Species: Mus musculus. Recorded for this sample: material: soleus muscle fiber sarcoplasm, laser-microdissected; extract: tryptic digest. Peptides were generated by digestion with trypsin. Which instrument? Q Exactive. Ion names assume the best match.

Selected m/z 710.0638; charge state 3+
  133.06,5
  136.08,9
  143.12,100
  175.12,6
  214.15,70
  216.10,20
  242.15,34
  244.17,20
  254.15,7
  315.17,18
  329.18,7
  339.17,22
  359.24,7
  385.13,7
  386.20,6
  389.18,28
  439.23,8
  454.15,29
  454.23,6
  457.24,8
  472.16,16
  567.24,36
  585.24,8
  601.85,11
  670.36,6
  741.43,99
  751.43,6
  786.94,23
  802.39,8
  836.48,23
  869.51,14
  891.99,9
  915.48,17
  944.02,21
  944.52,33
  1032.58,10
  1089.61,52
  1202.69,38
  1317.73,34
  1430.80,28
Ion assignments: 175.12 (y(1)) | 359.24 (y(3)) | 741.43 (y(7)) | 869.51 (y(8)) | 1032.58 (y(9)) | 1089.61 (y(10)) | 1202.69 (y(11)) | 601.85 (y(11)(2+)) | 1317.73 (y(12)) | 1430.80 (y(13)) | 751.43 (y(14)(2+)) | 786.94 (y(15)(2+)) | 836.48 (y(16)(2+)) | 944.02 (y(18)(2+)) | 242.15 (b(2)) | 329.18 (b(3)) | 457.24 (b(4)) | 891.99 (y(17)-NH3(2+)) | 439.23 (b(4)-H2O) | 143.12 (a(1)) | 214.15 (a(2)) | 216.10 (internal SQ) | 254.15 (internal PGV) | 315.17 (internal SQV) | 386.20 (internal ASQV) | 454.23 (internal PGVEA) | 136.08 (imm(Y)) | 944.52 (y(18)(2+) 13C)
Potential peptides:
#1 (cam)-IASQVAALDLGYKPGVEAIR (prob. 0.60)